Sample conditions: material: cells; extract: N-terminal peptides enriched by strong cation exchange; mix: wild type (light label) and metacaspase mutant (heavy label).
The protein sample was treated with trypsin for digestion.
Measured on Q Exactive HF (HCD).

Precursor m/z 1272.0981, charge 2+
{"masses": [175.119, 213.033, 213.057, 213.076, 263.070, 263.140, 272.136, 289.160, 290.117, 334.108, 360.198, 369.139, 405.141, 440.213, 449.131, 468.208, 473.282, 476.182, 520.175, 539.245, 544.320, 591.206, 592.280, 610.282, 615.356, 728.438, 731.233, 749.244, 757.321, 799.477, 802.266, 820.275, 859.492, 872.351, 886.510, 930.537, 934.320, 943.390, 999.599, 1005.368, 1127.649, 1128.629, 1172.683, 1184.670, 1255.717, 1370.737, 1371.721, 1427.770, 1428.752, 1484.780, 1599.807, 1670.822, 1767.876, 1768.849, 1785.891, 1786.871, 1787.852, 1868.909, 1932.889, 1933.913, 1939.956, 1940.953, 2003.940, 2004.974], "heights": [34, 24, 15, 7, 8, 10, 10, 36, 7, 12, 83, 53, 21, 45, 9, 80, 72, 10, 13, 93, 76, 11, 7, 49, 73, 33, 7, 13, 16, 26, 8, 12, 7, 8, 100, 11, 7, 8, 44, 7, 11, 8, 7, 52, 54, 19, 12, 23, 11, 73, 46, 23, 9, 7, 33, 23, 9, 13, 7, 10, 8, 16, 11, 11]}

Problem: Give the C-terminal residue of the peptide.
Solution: R, arginine.

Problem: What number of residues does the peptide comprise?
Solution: Number of residues: 27.

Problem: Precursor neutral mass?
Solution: The neutral mass is 2542.182 Da, from (m/z − 1.00728) × 2.

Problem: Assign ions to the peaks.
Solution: y1 at 175.119, y2 at 289.160, y3 at 360.198, y4 at 473.282, y5 at 544.320, y6 at 615.356, y7 at 728.438, y8 at 799.477, y9 at 886.510, y10 at 999.599, y11 at 1127.649, y12 at 1184.670, y13 at 1255.717, y14 at 1370.737, y15 at 1427.770, y16 at 1484.780, y17 at 1599.807, y2-NH3 at 272.136, y19-H2O at 1767.876, y19-NH3 at 1768.849, b4-NH3 at 369.139, b5-NH3 at 468.208, b6-NH3 at 539.245, b7-NH3 at 610.282

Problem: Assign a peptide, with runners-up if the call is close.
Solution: QAADVAAMDADGGDAGQISALAALANR - highly likely